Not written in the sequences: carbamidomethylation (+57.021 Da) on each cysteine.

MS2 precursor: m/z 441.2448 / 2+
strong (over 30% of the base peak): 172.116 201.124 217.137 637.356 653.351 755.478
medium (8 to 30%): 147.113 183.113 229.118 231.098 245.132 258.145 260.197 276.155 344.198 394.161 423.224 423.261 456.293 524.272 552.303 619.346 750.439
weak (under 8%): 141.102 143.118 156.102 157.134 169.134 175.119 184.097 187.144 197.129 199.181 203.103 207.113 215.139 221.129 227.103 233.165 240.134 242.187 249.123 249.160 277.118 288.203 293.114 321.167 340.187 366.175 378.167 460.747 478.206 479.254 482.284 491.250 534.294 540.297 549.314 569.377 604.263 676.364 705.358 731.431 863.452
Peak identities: 147.11 (y1 +K) | 276.16 (y2 +E) | 423.22 (y3 +F) | 524.27 (y4 +T) | 637.36 (y5 +L) | 750.44 (y6 +I) | 245.13 (b2 +MI) | 258.15 (y2-H2O) | 619.35 (y5-H2O) | 217.14 (a2) | 378.17 (internal-TFE) | 491.25 (internal-LTFE)
Leading candidate: MILTFEK
Estimated confidence: 0.99
Mods: none; Theoretical neutral mass: 880.4728 Da; Matched intensity: 39%; Backbone bonds with an ion: 6 of 6; Protein match: Beta-catenin-like protein 1 (Ctnnbl1, Q9CWL8); Residues: 85-91; Taxon: Mus musculus; Precursor neutral mass: 880.475 Da; Residues whose order the peaks leave open: none

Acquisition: Organism(s): Mus musculus. Proteolysis: trypsin. Spectra from Q Exactive HF. Multiply charged fragments may be listed at their singly charged m/z, since the data were charge-deconvoluted.